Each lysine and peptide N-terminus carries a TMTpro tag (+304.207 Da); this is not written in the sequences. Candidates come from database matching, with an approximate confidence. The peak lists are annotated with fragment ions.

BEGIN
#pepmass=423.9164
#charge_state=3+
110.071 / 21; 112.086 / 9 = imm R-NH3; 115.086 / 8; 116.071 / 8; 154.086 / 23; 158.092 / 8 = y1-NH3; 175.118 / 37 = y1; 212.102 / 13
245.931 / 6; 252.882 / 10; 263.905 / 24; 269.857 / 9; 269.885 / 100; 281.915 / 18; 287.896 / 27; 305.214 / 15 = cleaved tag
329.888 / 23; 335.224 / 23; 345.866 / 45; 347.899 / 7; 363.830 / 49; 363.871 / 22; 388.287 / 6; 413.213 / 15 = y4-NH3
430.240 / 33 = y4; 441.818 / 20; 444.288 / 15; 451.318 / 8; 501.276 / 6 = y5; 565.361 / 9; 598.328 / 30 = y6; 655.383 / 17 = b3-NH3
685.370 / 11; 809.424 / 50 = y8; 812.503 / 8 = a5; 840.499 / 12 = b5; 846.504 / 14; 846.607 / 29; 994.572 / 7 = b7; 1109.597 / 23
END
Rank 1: RPNPAPGTR (0.99)
PTMs: only the fixed ones
Molecular formula: C48[13C]7H93N17[15N]2O15
Intensity explained: 30%
Bond coverage: 6 of 8
Taxon: Mus musculus
Measured neutral mass: 1268.727 Da
Residues the ladder does not order: P2-N3, P6-G7

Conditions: The sample analysed here came from Mus musculus. The sample: strain: C57BL/6J; genotype: wild type; mixed in run: ages 6, 15, 24 and 30 months. Protease: trypsin. The mass spectrometer was Orbitrap Fusion Lumos.